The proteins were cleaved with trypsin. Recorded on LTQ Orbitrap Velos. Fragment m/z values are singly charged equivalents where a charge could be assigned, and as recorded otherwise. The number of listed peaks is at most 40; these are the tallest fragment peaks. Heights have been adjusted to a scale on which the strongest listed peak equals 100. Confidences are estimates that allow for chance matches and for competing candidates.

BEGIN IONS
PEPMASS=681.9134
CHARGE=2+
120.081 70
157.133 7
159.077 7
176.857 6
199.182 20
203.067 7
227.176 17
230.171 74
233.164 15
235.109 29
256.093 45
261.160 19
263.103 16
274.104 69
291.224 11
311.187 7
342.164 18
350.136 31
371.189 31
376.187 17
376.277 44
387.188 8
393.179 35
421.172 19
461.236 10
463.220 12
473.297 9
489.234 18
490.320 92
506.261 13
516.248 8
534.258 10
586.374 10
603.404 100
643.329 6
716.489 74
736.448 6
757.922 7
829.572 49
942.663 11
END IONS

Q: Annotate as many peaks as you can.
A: 120.08: imm. F; 159.08: b2; 199.18: int. LL-CO; 203.07: int. SD; 227.18: int. LL; 230.17: whole tag; 233.16: int. FL-CO; 235.11: int. DF-CO; 256.09: b3-H2O; 261.16: int. FL; 263.10: int. DF; 274.10: b3; 350.14: int. SDF; 376.19: int. DFL; 376.28: y1; 393.18: a4; 421.17: b4; 463.22: int. SDFL; 473.30: y2-NH3; 490.32: y2; 506.26: a5; 516.25: b5-H2O; 534.26: b5; 586.37: y3-NH3; 603.40: y3; 716.49: y4; 829.57: y5; 942.66: y6

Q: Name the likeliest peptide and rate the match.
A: ASDFLLLLNK[TMT6plex]
Match probability: 99%
Other contenders: n/a

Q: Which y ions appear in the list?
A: y1, y2, y3, y4, y5 and y6.